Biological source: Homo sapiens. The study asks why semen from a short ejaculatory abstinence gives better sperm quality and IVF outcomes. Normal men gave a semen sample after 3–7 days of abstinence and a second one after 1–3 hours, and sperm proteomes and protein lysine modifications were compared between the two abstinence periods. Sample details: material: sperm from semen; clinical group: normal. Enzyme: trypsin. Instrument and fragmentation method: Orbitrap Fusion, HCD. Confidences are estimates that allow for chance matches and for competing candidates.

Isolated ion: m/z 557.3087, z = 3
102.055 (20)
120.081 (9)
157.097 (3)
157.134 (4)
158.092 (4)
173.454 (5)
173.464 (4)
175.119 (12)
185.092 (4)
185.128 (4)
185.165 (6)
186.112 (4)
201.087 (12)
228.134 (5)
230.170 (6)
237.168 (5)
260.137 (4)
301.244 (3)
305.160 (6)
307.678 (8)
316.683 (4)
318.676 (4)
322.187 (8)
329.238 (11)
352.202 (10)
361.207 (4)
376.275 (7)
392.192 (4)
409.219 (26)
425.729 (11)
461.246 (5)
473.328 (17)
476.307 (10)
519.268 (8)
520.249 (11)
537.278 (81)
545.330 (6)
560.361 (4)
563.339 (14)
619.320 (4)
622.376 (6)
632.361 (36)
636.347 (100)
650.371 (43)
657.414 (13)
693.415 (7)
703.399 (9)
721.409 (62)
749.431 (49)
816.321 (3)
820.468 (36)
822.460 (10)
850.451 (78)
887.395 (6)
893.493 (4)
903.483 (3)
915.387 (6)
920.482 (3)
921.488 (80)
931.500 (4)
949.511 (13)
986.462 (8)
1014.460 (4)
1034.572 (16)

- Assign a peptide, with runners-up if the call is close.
  (+229.16)-VFSSAEALVQSFR
Estimated probability: 99%

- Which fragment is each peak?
  175.12 → y1
322.19 → y2
409.22 → y3
537.28 → y4
636.35 → y5
318.68 → y5++
749.43 → y6
820.47 → y7
949.51 → y8
329.24 → b1
476.31 → b2
563.34 → b3
650.37 → b4
721.41 → b5
850.45 → b6
921.49 → b7
1034.57 → b8
158.09 → y1-NH3
305.16 → y2-NH3
392.19 → y3-NH3
519.27 → y4-H2O
520.25 → y4-NH3
260.14 → y4-H2O++
619.32 → y5-NH3
931.50 → y8-H2O
545.33 → b3-H2O
632.36 → b4-H2O
703.40 → b5-H2O
903.48 → b7-H2O
301.24 → a1
622.38 → a4
693.42 → a5
822.46 → a6
893.49 → a7
157.13 → int. AL-CO
185.13 → int. AL
201.09 → int. AE
228.13 → int. VQ
102.06 → imm(E)
120.08 → imm(F)
230.17 → intact tag

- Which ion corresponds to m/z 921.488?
  mz=921.488; ion=b7; description=the first 7 residues (VFSSAEA), charge 1+

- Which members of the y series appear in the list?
  y1, y2, y3, y4, y5, y6, y7 and y8.